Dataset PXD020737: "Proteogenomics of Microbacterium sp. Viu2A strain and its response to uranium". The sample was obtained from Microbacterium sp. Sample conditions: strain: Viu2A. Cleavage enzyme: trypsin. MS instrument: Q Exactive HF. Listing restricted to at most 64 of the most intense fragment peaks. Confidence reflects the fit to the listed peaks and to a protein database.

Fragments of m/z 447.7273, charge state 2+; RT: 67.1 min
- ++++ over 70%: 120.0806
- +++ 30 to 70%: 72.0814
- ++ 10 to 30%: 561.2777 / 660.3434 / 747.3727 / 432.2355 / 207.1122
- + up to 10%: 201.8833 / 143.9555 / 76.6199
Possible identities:
#1 FSVEWAR [very high]
Calculated mass: 893.4396 Da
Precursor mass error: +0.6 ppm
Intensity explained: 91%
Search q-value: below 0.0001
Annotation:
F immonium	120.0806
V immonium	72.0814
y4	561.2777
y5	660.3434
y6	747.3727
y3	432.2355
a2	207.1122